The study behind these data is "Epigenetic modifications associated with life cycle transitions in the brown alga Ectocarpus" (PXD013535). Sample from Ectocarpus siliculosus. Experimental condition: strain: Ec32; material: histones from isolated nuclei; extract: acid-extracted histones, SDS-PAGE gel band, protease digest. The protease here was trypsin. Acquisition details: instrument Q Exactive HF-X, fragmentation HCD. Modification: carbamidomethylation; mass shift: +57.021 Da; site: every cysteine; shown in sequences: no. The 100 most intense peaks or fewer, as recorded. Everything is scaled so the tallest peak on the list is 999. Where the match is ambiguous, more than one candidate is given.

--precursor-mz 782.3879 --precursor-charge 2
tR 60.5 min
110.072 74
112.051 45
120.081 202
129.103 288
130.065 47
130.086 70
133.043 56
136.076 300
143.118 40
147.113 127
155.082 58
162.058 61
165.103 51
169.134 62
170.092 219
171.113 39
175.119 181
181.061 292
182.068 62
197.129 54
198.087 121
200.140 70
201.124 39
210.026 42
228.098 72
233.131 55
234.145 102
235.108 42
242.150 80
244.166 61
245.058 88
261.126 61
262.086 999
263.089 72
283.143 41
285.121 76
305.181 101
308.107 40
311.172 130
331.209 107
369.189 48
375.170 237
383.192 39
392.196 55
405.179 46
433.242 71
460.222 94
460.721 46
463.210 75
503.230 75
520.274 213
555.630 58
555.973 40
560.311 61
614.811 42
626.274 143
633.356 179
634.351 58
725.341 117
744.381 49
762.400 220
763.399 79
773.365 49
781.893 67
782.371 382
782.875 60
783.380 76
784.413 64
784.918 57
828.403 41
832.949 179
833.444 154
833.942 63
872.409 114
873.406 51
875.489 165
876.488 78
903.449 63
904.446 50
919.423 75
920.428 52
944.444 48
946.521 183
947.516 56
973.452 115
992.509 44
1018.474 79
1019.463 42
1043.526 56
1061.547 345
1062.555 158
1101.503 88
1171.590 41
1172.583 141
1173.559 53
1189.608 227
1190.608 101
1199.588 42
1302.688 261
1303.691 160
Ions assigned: y1 at 147.113, y2 at 234.145, y3 at 305.181, y4 at 433.242, y5 at 520.274, y6 at 633.356, y7 at 762.400, y8 at 875.489, y9 at 946.521, y10 at 1061.547, y11 at 1189.608, y12 at 1302.688, b2 at 262.086, b3 at 375.170, b4 at 503.230, y1-H2O at 129.103, y1-NH3 at 130.086, y11-H2O at 1171.590, y11-NH3 at 1172.583, b2-CH4SO at 198.087, b2-NH3 at 245.058, b3-CH4SO at 311.172, internal LS at 201.124, internal M[Oxidation]L-CO at 233.131, internal LQ at 242.150, internal M[Oxidation]L at 261.126, b2 13C at 263.089, y7 13C at 763.399, y8 13C at 876.488, y10 13C at 1062.555, y11 13C at 1190.608, y12 13C at 1303.691
Possible identities: {"NM[Oxidation]LQDALELSQASK": "very strong"}
PTMs: oxidation on M2 | Molecular formula: C64H110N18O25S | Error: +0.1 ppm | Source protein: Uncharacterized protein (Esi_0176_0063, D8LGT3) | Position in protein: 175-188 | Neutral mass: 1562.761 Da